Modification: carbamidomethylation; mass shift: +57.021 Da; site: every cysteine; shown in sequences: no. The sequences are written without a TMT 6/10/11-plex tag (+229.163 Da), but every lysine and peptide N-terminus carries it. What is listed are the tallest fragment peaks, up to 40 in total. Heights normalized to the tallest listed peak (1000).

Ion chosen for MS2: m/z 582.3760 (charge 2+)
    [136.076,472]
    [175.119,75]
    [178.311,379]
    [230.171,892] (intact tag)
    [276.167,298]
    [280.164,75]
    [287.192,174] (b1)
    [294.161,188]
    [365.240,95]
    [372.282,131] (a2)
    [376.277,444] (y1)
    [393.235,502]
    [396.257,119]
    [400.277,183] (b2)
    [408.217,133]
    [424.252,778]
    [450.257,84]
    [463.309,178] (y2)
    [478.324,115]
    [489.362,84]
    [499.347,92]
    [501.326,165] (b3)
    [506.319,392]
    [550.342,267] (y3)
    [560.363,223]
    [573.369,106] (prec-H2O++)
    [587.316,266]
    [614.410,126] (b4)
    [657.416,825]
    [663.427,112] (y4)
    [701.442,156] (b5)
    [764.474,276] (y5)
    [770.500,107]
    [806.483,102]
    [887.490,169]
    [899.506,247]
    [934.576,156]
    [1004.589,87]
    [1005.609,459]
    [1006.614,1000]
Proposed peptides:
- GITISSK (almost certain, 99%)
Molecular formula: C46[13C]8H96N10[15N]2O15; Calculated mass: 1162.7327 Da; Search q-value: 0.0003; Neutral mass: 1162.737 Da; Order taken from the database: none

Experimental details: Sample from Arabidopsis thaliana. Experimental condition: strain: Col-4; material: seedlings; genotype: wild type; medium: half-strength Murashige and Skoog, 1% sucrose, agar; fraction: 5. The proteins underwent trypsin digestion. For these measurements the instrument was Orbitrap Fusion Lumos and fragmentation was done by HCD.